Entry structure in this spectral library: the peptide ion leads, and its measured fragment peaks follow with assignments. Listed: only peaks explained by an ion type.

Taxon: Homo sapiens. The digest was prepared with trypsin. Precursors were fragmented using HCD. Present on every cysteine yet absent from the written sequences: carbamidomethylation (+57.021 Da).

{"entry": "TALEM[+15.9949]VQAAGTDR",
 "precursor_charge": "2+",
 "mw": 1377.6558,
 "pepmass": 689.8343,
 "mz": [718.349, 173.093, 590.291, 817.419, 200.104, 448.212, 271.141, 519.254, 175.120, 145.098, 964.455, 900.456, 1029.498, 1093.497, 286.178, 701.326, 390.170, 101.072, 415.220, 268.166, 562.256, 700.338, 1142.578, 112.088, 102.056, 681.327, 544.242],
 "I": [100, 93, 82, 74, 68, 67, 63, 57, 54, 39, 35, 34, 31, 28, 27, 21, 20, 19, 16, 14, 12, 11, 10, 9, 9, 9, 9],
 "assignment": ["y7", "b2", "y6", "y8", "internal-AAG", "y4", "internal-QAA", "y5", "y1", "a2", "y9", "y9-CH4SO", "y10-CH4SO", "y10", "b3", "y7-NH3", "internal-LEM[+15.9949]", "immonium Q", "b4", "b3-H2O", "b5", "y7-H2O", "y11-CH4SO", "immonium R-NH3", "immonium E", "precursor-NH3++", "b5-H2O"]}
Confidence: 99%